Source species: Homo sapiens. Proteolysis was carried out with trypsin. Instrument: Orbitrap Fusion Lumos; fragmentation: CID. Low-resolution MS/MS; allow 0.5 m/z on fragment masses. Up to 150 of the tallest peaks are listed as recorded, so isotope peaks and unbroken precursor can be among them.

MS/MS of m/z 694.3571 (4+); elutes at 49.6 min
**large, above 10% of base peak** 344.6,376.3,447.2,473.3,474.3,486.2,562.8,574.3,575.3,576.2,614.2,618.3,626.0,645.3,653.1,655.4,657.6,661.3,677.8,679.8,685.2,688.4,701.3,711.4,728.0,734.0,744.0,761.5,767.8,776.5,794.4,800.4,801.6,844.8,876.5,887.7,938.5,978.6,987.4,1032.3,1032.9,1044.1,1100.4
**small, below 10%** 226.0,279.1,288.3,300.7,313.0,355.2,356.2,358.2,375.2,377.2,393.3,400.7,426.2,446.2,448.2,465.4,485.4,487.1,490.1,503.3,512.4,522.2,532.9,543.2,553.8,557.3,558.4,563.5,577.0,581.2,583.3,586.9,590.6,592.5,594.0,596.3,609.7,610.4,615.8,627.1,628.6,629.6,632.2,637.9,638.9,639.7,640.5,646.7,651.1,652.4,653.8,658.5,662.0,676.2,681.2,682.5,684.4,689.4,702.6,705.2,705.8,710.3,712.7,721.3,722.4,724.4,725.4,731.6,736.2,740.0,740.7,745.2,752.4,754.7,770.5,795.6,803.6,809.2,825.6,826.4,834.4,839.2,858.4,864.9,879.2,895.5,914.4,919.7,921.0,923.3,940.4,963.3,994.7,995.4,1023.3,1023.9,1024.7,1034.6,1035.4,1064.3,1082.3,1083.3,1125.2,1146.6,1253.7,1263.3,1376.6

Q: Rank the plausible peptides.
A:
* [TMT6plex]-QQPQPSQTES[Phospho]PQEAQIIQAK[TMT6plex] (confidence 0.90)
* [TMT6plex]-QQPQPSQT[Phospho]ESPQEAQIIQAK[TMT6plex] (confidence 0.10)
Positional isomers that this scan does not fully resolve.

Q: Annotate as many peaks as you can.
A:
m/z 575.3: y3
m/z 711.4: b4
m/z 1044.1: b16 2+
m/z 376.3: y1
m/z 447.2: y2
m/z 486.2: b2
m/z 688.4: y4
m/z 1032.9: y16 2+
m/z 562.8: b8 2+
m/z 761.5: y11 2+
m/z 987.4: b15 2+
m/z 938.5: b15-H3PO4 2+
m/z 887.7: b13 2+
m/z 978.6: b15-H2O 2+
m/z 1100.4: b17 2+
m/z 576.2: y3 isotope
m/z 677.8: y10 2+
m/z 344.6: y4 2+
m/z 876.5: y13 2+
m/z 512.4: b7 2+
m/z 448.2: y2 isotope
m/z 752.4: y11-H2O 2+
m/z 558.4: y3-NH3
m/z 895.5: b6
m/z 377.2: y1 isotope
m/z 940.4: y14 2+
m/z 487.1: b2 isotope
m/z 583.3: b3
m/z 689.4: y4 isotope

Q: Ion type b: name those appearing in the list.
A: b2, b3, b4, b6, b7, b8, b13, b15, b16 and b17.

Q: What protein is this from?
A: G1/S-specific cyclin-E2 (CCNE2, O96020), residues 12 to 31.

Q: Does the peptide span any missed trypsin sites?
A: It has none.

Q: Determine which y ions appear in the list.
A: y1, y2, y3, y4, y10, y11, y13, y14 and y16.